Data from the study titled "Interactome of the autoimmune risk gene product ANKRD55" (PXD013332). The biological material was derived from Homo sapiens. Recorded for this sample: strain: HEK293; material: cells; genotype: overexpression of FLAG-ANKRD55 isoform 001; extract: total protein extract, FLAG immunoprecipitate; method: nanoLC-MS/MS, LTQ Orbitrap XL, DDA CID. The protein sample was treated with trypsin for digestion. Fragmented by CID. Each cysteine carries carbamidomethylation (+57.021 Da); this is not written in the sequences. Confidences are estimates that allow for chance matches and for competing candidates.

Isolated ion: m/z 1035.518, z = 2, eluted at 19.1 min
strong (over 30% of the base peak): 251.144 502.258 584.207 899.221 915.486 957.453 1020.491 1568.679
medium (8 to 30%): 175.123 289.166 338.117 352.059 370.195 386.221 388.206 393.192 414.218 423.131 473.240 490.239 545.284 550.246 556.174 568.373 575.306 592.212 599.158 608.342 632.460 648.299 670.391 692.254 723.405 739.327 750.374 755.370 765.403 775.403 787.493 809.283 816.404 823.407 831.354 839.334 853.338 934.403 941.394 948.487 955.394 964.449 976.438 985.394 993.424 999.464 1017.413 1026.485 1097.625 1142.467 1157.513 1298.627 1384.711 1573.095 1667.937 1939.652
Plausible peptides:
1. HLHNPSSGQNFQHLSPNR 90%
Chemical formula: C88H132N32O27 | Intensity explained: 23% | Bonds covered: 8 of 17 | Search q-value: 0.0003 | Protein: Ankyrin repeat domain-containing protein 55 (ANKRD55, Q3KP44) | Protein positions: 537-554 | Organism: Homo sapiens | Residues the ladder does not order: H1-H3, P5-S6, S7-Q12, H13-L14
Annotated peaks:
- 175.12: y1
- 289.17: y2
- 370.20: b3-H2O
- 386.22: y3
- 388.21: b3
- 473.24: y4
- 502.26: b4
- 723.41: y6
- 755.37: b7-H2O
- 1026.49: parent-H2O^2+
- 1384.71: y12